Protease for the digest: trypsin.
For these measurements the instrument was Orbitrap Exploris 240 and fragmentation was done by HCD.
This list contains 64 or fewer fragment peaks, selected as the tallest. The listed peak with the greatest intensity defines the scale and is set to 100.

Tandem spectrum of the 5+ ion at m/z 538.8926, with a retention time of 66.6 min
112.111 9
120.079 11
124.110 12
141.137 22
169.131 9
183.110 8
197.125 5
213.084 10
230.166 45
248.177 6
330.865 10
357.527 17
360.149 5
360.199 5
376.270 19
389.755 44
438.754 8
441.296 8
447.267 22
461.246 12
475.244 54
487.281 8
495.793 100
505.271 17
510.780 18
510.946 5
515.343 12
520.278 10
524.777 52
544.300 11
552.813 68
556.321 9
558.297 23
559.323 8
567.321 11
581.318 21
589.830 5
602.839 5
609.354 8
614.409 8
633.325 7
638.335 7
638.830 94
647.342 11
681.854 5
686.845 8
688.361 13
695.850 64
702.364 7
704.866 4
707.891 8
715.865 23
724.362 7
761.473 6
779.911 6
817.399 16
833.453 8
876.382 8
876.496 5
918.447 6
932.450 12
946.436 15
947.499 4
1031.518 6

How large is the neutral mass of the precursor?
2689.427 Da, which is the difference m/z − 1.00728 multiplied by 5.

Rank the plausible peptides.
* [TMT6plex]-EFGRTEVIDNT[Dehydrated]LNPDFVRK[TMT6plex] [strong, 85%]

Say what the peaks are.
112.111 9 unknown
120.079 11 imm F
124.110 12 unknown
141.137 22 unknown
169.131 9 internal-T[Dehydrated]L-28
183.110 8 unknown
197.125 5 internal-T[Dehydrated]L
213.084 10 internal-PD
230.166 45 intact tag
248.177 6 unknown
330.865 10 y6(3+)
357.527 17 unknown
360.149 5 internal-PDF
360.199 5 b4(2+)
376.270 19 y1
389.755 44 y4(2+)
438.754 8 y5-17(2+)
441.296 8 unknown
447.267 22 y5(2+)
461.246 12 unknown
475.244 54 b6(2+)
487.281 8 y6-17(2+)
495.793 100 y6(2+)
505.271 17 unknown
510.780 18 unknown
510.946 5 unknown
515.343 12 y2-17
520.278 10 unknown
524.777 52 b7(2+)
544.300 11 y7-17(2+)
552.813 68 y7(2+)
556.321 9 unknown
558.297 23 unknown
559.323 8 unknown
567.321 11 unknown
581.318 21 b8(2+)
589.830 5 unknown
602.839 5 unknown
609.354 8 y8(2+)
614.409 8 y3-17
633.325 7 unknown
638.335 7 unknown
638.830 94 b9(2+)
647.342 11 unknown
681.854 5 unknown
686.845 8 b10-18(2+)
688.361 13 unknown
695.850 64 b10(2+)
702.364 7 b4-17
704.866 4 unknown
707.891 8 y10(2+)
715.865 23 unknown
724.362 7 unknown
761.473 6 y4-17
779.911 6 unknown
817.399 16 unknown
833.453 8 unknown
876.382 8 unknown
876.496 5 y5-17
918.447 6 unknown
932.450 12 b6-17
946.436 15 unknown
947.499 4 unknown
1031.518 6 b7-17

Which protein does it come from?
Copine-5 (Cpne5, Q8JZW4), residues 61 to 79 (not unique: other genes encoding it, 2).

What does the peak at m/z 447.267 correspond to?
Ion y5(2+) is the peak at m/z 447.267: the last 5 residues (DFVRK), charge 2+.

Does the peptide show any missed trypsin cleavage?
2: after R4 and R18.